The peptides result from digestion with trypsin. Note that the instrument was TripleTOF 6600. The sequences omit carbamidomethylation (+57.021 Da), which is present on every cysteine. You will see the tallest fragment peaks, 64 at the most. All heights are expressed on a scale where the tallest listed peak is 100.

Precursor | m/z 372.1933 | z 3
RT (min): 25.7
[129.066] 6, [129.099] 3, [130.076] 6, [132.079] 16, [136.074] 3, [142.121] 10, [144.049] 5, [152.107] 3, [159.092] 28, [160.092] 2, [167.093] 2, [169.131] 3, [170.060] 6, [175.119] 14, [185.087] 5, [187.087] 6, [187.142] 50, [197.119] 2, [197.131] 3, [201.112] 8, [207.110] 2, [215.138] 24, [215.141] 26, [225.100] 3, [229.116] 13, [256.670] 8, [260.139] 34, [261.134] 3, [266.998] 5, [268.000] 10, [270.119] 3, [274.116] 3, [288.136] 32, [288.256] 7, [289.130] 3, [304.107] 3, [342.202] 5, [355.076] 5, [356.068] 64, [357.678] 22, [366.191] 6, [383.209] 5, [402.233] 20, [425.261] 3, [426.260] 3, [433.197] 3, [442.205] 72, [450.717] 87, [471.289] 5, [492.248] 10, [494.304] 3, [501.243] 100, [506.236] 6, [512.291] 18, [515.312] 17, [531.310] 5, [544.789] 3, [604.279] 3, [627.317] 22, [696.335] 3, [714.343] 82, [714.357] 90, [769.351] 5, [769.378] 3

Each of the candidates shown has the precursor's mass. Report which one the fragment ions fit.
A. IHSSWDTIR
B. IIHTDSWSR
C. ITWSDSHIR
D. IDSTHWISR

Answer: C

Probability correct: 99%
Matched peaks:
159.092  Imm-W
160.092  Imm-W M+1
175.119  y1
187.142  a2
197.131  b2-H2O
215.138  b2
225.100  int SH
260.139  int TW-CO
270.119  int TW-H2O
274.116  int WS
288.136  int TW
357.678  y6(2+)
366.191  parent-H2O(3+)
383.209  b3-H2O
425.261  y3
442.205  y7-NH3(2+)
450.717  y7(2+)
501.243  y8(2+)
512.291  y4
627.317  y5
696.335  y6-H2O
714.357  y6